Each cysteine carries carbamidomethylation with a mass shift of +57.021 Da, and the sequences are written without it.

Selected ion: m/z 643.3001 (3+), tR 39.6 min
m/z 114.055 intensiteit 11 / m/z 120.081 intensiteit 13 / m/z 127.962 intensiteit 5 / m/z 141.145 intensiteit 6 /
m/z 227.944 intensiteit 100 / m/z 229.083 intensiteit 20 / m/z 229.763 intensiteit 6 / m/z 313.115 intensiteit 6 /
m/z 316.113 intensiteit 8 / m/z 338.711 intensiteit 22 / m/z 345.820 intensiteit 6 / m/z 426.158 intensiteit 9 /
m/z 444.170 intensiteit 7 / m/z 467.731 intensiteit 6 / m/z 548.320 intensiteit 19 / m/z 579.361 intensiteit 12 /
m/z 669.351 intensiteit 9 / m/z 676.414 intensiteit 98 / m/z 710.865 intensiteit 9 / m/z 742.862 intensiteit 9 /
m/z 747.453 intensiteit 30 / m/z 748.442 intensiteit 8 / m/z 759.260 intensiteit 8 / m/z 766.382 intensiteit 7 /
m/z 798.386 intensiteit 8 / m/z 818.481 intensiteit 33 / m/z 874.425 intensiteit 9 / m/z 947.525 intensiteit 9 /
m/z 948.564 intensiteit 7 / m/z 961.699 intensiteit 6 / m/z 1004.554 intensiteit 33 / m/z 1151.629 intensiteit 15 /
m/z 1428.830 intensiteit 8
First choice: [Acetyl]-ADSQM[Oxidation]ADFGEAAPYLRK
Probability correct: 0.99
Not ruled out: n/a
Chemical formula: C83H126N22O29S | Error: +0.2 ppm | Explained intensity: 64% | Neutral mass: 1926.878 Da | Order taken from the database: A6-D7, Y14-K17
Assignments: 114.055 b(1), 120.081 Imm-F, 229.083 b(2), 316.113 b(3), 338.711 y(5)++, 426.158 b(4)-H2O, 444.170 b(4), 579.361 y(4), 669.351 y(12)++, 676.414 y(5), 710.865 y(13)-CH4SO++, 742.862 y(13)++, 747.453 y(6), 759.260 b(7)-H2O, 798.386 y(14)-NH3++, 818.481 y(7), 947.525 y(8), 1004.554 y(9), 1151.629 y(10)

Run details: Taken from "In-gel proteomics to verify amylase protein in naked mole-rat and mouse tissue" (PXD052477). Organisms in this study: Mus musculus and Heterocephalus glaber. Digestion was done with trypsin. Fragmentation was carried out by HCD, with Orbitrap Exploris 480 as the instrument.